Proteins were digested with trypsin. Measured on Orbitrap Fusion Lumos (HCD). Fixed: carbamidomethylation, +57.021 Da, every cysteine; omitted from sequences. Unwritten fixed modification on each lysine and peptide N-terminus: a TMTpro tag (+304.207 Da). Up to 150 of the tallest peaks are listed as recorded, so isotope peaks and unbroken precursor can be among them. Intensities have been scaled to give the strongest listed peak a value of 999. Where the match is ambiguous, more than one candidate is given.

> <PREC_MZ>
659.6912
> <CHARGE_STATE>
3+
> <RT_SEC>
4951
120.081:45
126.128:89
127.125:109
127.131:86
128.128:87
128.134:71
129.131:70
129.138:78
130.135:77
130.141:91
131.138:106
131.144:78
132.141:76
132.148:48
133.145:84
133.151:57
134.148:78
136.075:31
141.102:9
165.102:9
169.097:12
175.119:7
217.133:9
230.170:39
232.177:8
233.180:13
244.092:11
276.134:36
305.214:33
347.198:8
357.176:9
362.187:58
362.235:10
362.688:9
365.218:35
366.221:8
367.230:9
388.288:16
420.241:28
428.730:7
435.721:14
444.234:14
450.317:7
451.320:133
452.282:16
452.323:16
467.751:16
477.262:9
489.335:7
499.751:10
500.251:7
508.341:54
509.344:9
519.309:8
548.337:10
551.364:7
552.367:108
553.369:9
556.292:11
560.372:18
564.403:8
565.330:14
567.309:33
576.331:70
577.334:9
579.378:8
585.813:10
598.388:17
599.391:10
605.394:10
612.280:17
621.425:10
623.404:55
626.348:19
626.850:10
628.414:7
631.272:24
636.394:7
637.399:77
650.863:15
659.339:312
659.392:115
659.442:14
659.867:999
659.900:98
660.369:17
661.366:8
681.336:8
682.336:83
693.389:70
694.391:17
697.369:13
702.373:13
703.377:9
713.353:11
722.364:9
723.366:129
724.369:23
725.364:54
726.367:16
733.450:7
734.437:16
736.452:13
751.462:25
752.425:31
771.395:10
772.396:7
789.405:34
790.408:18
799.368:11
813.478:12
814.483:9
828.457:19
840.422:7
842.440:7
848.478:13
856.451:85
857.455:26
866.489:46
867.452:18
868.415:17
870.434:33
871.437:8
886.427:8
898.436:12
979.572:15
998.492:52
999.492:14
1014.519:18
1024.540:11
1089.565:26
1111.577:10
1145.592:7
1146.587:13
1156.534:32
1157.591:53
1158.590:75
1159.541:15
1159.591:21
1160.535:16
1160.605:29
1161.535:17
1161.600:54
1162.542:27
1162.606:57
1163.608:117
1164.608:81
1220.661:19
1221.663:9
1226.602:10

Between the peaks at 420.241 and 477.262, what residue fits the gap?
The residue matching the gap of 57.021 is glycine (G), residue mass 57.021.

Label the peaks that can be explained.
120.081 = Imm-F | 126.128 = reporter | 127.125 = reporter | 127.131 = reporter | 128.128 = reporter | 128.134 = reporter | 129.131 = reporter | 129.138 = reporter | 130.135 = reporter | 130.141 = reporter | 131.138 = reporter | 131.144 = reporter | 132.141 = reporter | 132.148 = reporter | 133.145 = reporter | 133.151 = reporter | 134.148 = reporter | 305.214 = intact tag | 357.176 = int. QID | 367.230 = y4-H2O++ | 420.241 = b1 | 451.320 = y1 | 452.323 = y1 iso1 | 477.262 = b2 | 548.337 = a3 | 552.367 = y2 | 553.369 = y2 iso1 | 576.331 = b3 | 577.334 = b3 iso1 | 605.394 = y3-H2O | 623.404 = y3 | 723.366 = b4 | 724.369 = b4 iso1 | 733.450 = y4-H2O | 734.437 = y4-NH3 | 751.462 = y4 | 842.440 = a5 | 848.478 = y5-H2O | 866.489 = y5 | 870.434 = b5 | 871.437 = b5 iso1 | 979.572 = y6 | 998.492 = b6 | 999.492 = b6 iso1 | 1111.577 = b7 | 1162.606 = b8-CH4SO | 1226.602 = b8

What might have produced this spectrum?
DGVM[Oxidation]FQIDQATK
Confidence: 0.99

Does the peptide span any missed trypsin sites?
Zero.

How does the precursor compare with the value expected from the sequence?
We calculate m/z 659.6917, so the error is -0.8 ppm.

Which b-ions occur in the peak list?
b1, b2, b3, b4, b5, b6, b7 and b8.

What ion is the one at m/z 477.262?
m/z 477.262, ion b2, the first 2 residues (DG), charge 1+.